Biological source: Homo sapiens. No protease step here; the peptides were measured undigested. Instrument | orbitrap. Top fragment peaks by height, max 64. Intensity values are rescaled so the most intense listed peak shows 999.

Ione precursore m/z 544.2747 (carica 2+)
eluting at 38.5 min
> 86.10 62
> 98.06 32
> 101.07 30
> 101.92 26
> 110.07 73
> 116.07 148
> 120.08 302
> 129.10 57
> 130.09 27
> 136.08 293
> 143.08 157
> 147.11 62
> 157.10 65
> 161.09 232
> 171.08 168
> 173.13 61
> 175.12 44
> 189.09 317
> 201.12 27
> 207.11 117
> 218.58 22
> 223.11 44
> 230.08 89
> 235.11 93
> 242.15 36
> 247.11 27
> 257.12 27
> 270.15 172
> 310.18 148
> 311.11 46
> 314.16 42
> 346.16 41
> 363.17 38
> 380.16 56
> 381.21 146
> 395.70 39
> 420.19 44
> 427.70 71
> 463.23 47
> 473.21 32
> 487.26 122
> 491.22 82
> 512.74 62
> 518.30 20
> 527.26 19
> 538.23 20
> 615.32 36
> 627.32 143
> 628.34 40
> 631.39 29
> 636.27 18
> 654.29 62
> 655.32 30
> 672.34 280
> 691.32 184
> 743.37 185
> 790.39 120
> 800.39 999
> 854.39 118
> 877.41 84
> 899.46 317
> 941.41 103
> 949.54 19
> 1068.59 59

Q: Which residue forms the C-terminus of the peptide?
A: K = lysine.

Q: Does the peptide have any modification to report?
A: No, nothing to report.

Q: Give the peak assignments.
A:
129.10	y1-H2O
130.09	y1-NH3
136.08	imm. Y
147.11	y1
157.10	internal-VG
161.09	a2
171.08	b2-H2O
173.13	internal-TV-CO
189.09	b2
201.12	internal-TV
257.12	internal-GAGA
270.15	b3-H2O
310.18	y2
363.17	internal-AGAY
381.21	y3
527.26	y4-NH3
615.32	y5
672.34	y6
743.37	y7
800.39	y8
899.46	y9

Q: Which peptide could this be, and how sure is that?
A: STVGAGAYAYK
Reliability: very high
Likely interfering peptide: FSYM[+15.9949]GPSQR/2 at m/z 544.75, with y1 175.12, b2 235.11, y4 487.26, y6 691.32, y7 854.39, y8 941.41